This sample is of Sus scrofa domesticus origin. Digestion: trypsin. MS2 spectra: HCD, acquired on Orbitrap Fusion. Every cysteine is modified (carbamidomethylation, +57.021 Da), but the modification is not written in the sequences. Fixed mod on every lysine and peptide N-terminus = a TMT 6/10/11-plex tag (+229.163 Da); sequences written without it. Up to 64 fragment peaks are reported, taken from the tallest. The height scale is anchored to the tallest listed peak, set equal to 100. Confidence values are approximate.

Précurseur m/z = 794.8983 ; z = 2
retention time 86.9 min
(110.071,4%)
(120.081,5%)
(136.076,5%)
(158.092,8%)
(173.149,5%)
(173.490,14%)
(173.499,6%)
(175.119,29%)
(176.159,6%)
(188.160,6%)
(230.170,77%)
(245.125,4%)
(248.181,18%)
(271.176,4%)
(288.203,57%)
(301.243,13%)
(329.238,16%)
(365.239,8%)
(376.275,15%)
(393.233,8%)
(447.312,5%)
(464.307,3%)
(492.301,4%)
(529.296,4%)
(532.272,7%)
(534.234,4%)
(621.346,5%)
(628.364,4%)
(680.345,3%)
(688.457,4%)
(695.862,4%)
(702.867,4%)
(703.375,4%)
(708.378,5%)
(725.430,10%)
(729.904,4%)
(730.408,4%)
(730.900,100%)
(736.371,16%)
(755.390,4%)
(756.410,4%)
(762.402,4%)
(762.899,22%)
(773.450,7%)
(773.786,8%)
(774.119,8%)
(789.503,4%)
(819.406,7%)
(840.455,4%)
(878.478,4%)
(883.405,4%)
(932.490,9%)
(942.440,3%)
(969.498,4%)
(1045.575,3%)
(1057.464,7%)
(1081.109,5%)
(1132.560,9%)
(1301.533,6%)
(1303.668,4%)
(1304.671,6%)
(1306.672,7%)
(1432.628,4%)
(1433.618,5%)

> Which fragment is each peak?
136.076 → imm Y
158.092 → y1-NH3
175.119 → y1
230.170 → tag ion
245.125 → y2-NH3
301.243 → a1
329.238 → b1
464.307 → a2
492.301 → b2
621.346 → b3
708.378 → a4
736.371 → b4
762.899 → p-CH4SO++
819.406 → b5-CH4SO
883.405 → b5
932.490 → b6-CH4SO
1045.575 → b7-CH4SO

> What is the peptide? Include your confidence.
{"VYEDM[Oxidation]ILAM[Oxidation]SR": "99%"}

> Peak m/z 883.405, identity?
The ion b5 accounts for m/z 883.405: the first 5 residues (VYEDM), charge 1+.

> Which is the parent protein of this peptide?
Myomesin 2 (MYOM2, A0A8D1E6J6), residues 1241 to 1251; it is shared, with other genes numbering 1.